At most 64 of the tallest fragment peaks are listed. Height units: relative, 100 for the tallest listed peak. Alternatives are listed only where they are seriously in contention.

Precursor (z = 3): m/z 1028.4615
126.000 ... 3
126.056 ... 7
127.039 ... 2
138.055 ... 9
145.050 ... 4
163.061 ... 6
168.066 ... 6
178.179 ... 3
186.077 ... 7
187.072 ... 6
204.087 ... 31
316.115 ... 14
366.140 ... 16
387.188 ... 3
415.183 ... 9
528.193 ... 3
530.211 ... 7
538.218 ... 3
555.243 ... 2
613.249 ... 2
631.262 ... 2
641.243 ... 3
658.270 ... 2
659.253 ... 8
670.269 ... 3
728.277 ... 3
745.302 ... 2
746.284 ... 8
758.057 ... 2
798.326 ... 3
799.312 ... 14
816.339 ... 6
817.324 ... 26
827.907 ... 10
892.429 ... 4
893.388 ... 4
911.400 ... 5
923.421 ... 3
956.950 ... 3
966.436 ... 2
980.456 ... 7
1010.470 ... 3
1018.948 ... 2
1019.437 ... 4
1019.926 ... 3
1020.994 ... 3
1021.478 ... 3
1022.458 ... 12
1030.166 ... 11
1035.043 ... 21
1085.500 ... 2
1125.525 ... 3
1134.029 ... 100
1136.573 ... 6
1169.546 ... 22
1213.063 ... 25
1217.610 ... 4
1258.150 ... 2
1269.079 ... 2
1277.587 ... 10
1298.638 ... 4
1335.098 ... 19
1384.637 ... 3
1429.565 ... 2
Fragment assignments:
1134.029	y20++
817.324	b8
1213.063	y22++
1169.546	y21++
1335.098	y24++
799.312	b8-H2O
316.115	b3
1022.458	p-H2O+++
1277.587	y23++
827.907	y15++
415.183	b4
659.253	b6
746.284	b7
530.211	b5
187.072	b2
892.429	y16++
956.950	y17++
641.243	b6-H2O
728.277	b7-H2O
387.188	a4
1384.637	y25++
923.421	y25+++
966.436	y26+++
613.249	internal PEQEQ[Deamidated]
1429.565	b13
1269.079	y23-NH3++
1085.500	y19++
631.262	a6
Top hit: GEEVDQ[Deamidated]SAPEQEQ[Deamidated]PATVSHEEEQASTIR
Confidence: good
Not ruled out: nothing close
Modified residues: deamidation on Q6 and deamidation on Q13
Precursor mass error: +4.5 ppm
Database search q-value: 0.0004
Taxon: Mus musculus
Measured neutral mass: 3082.363 Da
Order not fixed by the main ion series: G1-E2, E10-Q11, P14-R28

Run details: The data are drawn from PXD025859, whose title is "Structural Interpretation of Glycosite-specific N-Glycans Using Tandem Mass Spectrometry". Sample details: organism: Mus musculus; material: brain; treatment: sialidase. Cleaved with trypsin. Precursors were fragmented using HCD; instrument: Orbitrap Fusion Lumos.